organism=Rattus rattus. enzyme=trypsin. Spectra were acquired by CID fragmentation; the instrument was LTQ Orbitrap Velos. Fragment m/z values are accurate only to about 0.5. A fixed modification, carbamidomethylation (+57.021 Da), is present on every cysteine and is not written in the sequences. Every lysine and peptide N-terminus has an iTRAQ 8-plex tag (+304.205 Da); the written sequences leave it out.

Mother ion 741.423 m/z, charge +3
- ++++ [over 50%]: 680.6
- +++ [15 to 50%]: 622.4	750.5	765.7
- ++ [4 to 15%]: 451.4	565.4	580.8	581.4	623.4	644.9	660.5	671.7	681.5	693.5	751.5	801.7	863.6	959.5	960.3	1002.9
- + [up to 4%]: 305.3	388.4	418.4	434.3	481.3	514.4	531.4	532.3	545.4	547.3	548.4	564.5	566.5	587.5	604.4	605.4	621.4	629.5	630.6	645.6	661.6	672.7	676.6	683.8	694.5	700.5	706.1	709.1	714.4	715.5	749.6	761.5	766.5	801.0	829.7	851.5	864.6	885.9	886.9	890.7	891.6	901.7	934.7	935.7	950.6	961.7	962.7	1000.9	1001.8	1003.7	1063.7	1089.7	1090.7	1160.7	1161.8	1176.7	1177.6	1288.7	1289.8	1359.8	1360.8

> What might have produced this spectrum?
ELITEAQAQAIGAGNK
Est. probability: 99%

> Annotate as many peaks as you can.
680.6: b10(2+) | 750.5: y5 | 622.4: y3 | 765.7: b12(2+) | 693.5: y4 | 580.8: b8(2+) | 565.4: y2 | 863.6: y6 | 751.5: y5 isotope | 660.5: b3 | 451.4: y1 | 644.9: b9(2+) | 623.4: y3 isotope | 890.7: b5 | 801.0: b13(2+) | 605.4: y3-17 | 1160.7: b8 | 1089.7: b7 | 961.7: b6 | 864.6: y6 isotope | 566.5: y2 isotope | 694.5: y4 isotope | 934.7: y7 | 661.6: b3 isotope | 1359.8: b10 | 1090.7: b7 isotope | 1161.8: b8 isotope | 962.7: b6 isotope | 891.6: b5 isotope | 935.7: y7 isotope | 1360.8: b10 isotope

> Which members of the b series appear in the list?
b3, b5, b6, b7, b8, b9, b10, b12 and b13.

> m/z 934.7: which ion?
That peak, m/z 934.7, is y7: the last 7 residues (AIGAGNK), charge 1+.

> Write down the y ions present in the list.
y1, y2, y3, y4, y5, y6 and y7.

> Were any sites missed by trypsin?
None.